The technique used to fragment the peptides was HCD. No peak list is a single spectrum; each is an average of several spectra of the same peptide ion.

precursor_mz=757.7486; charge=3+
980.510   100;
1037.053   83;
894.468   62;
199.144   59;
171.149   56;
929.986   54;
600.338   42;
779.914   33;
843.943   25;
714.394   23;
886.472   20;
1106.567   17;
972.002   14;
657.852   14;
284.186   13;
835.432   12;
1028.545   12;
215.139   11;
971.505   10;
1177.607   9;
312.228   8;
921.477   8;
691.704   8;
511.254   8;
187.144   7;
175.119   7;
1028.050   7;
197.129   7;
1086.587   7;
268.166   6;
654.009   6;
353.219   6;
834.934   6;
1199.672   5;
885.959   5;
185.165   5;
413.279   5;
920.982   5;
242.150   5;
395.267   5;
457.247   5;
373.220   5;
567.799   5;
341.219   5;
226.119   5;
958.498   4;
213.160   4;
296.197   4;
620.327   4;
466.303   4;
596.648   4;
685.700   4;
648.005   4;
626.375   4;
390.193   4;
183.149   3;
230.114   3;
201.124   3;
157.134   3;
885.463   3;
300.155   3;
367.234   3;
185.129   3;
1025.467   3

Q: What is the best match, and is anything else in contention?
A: VVITATQMLDSMIKNPRPTR
Assignment confidence: almost certain, 99%
Not ruled out: nothing close

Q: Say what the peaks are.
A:
175.119 → y1+
373.220 → y3+
626.375 → y5+
1199.672 → y10+
600.338 → y10++
657.852 → y11++
714.394 → y12++
779.914 → y13++
843.943 → y14++
894.468 → y15++
929.986 → y16++
980.510 → y17++
654.009 → y17+++
1037.053 → y18++
691.704 → y18+++
1086.587 → y19++
199.144 → b2+
312.228 → b3+
413.279 → b4+
834.934 → y14-H2O++
835.432 → y14-NH3++
885.463 → y15-H2O++
885.959 → y15-NH3++
920.982 → y16-H2O++
921.477 → y16-NH3++
971.505 → y17-H2O++
972.002 → y17-NH3++
1028.050 → y18-H2O++
1028.545 → y18-NH3++
395.267 → b4-H2O+
466.303 → b5-H2O+
171.149 → a2+
185.165 → int VI-CO
187.144 → int IT-CO
197.129 → int IT-H2O
213.160 → int VI
215.139 → int IT
230.114 → int TQ